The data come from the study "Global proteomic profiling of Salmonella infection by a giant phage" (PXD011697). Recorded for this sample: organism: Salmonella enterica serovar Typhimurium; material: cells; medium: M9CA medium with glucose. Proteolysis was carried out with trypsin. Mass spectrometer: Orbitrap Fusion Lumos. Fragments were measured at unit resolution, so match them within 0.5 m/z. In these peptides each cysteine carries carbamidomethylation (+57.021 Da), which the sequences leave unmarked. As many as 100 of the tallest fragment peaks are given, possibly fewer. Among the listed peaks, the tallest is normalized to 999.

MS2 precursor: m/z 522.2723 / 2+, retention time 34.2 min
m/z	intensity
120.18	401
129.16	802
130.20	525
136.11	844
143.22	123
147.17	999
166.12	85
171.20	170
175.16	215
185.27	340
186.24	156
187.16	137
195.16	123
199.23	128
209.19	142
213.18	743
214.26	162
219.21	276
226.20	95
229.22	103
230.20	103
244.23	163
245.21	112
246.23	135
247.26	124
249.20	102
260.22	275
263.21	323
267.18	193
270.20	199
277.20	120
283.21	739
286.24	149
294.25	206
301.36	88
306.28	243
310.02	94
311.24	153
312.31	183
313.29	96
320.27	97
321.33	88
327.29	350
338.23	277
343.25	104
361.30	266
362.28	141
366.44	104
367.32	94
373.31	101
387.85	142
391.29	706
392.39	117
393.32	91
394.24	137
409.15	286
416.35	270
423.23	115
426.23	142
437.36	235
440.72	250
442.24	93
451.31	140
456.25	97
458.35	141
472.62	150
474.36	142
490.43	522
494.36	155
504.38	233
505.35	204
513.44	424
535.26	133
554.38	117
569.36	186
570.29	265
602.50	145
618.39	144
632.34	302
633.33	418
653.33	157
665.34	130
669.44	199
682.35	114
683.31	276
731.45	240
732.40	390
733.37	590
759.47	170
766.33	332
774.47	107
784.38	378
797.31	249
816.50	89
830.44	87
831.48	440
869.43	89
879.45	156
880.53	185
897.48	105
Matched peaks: 129.16 = y1-H2O | 147.17 = y1 | 195.16 = b2-H2O | 213.18 = b2 | 260.22 = y2 | 270.20 = b3 | 310.02 = b4-NH3 | 343.25 = y3-H2O | 361.30 = y3 | 442.24 = b5 | 474.36 = y4 | 513.44 = parent-H2O^2 | 570.29 = b6 | 602.50 = y5 | 665.34 = b7-H2O | 683.31 = b7 | 766.33 = b8-H2O | 774.47 = y7 | 784.38 = b8 | 831.48 = y8 | 879.45 = b9-H2O | 897.48 = b9
Proposed peptide: DN(-17.03)GGDKLTIK
Assignment confidence: fair, 75%
Competing matches: none
Neutral mass: 1042.530 Da